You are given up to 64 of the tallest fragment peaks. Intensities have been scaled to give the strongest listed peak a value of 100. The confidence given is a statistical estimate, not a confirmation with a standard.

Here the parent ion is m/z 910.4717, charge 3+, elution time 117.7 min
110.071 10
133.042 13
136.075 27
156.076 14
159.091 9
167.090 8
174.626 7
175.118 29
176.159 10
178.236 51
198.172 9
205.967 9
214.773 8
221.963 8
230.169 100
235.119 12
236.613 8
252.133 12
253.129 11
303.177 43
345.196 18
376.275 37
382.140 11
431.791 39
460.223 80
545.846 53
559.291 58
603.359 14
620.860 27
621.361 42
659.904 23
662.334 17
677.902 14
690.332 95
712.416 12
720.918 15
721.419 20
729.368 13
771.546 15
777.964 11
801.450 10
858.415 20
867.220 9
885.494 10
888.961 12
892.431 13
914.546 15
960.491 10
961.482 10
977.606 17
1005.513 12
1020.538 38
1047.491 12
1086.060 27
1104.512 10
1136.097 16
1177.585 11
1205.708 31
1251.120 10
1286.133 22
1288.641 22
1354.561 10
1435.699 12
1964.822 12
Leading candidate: [+229.1629]-DDVMPATYC[+57.0215]EIDLDK[+229.1629]EK[+229.1629]
Match probability: 99%
Other possibilities: none found
Modified residues: a TMT 6/10/11-plex tag on the N-terminus, carbamidomethylation on C9, a TMT 6/10/11-plex tag on K15 and a TMT 6/10/11-plex tag on K17
Calculated monoisotopic mass: 2728.3908 Da
Explained intensity: 52%
Residues the ladder does not order: P5-A6, T7-E10, K15-E16
Assignments: 133.042 is imm. C(cam); 136.075 is imm. Y; 230.169 is cleaved tag; 345.196 is b1; 376.275 is y1; 431.791 is y3^2; 460.223 is b2; 545.846 is y5^2; 559.291 is b3; 603.359 is y6^2; 659.904 is y7^2; 662.334 is a4; 690.332 is b4; 858.415 is b6; 977.606 is y4; 1020.538 is y13^2; 1086.060 is y14^2; 1104.512 is b8-H2O; 1205.708 is y6

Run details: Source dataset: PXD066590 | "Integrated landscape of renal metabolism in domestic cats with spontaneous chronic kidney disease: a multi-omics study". Sample organism: Felis catus. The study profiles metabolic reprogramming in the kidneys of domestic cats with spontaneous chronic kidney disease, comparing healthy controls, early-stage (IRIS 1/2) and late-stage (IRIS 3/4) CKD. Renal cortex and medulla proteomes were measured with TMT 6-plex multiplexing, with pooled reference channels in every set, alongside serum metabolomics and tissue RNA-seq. Sample conditions: material: kidney cortex. Protease used: trypsin. The instrument was Orbitrap Fusion Lumos.